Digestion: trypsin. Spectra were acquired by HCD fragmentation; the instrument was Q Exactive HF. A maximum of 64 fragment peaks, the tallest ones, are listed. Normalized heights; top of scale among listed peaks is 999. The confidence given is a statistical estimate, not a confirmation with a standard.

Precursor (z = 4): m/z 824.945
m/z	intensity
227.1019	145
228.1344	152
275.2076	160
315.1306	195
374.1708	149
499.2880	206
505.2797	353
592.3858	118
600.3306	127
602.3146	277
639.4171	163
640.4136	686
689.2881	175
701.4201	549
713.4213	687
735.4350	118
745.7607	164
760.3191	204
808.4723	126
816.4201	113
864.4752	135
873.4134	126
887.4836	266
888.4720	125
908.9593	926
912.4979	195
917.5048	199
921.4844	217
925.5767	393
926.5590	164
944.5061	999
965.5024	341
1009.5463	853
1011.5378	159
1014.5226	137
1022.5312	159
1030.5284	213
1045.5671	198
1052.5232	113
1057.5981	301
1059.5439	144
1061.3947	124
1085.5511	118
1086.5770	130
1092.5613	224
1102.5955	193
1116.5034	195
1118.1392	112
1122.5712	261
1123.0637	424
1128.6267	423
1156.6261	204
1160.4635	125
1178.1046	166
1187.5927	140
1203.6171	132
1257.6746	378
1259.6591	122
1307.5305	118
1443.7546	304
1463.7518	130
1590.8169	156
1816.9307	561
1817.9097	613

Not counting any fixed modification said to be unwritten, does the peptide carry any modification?
No, nothing to report.

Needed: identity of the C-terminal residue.
Residue: lysine (K).

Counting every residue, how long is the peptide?
Length: 30 residues.

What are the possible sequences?
GKAEITLLVQGQELPEFWEALGGEPSEIKK - 0.99

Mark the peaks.
PE internal 227.1019
VQ internal 228.1344
y2 275.2076
GQE internal 315.1306
PEF internal 374.1708
b5 499.2880
b6 600.3306
y6 701.4201
b7 713.4213
y8 887.4836
y16++ 908.9593
b9 925.5767
y9 944.5061
y17++ 965.5024
b18-H2O++ 1011.5378
y10 1057.5981
y19-NH3++ 1085.5511
y20++ 1122.5712
y20++ isotope 1123.0637
y11 1128.6267
y12 1257.6746
y13 1443.7546
y14 1590.8169
y16 1816.9307

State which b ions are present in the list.
b5, b6, b7 and b9.

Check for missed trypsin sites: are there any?
2 skipped, after K2 and K29.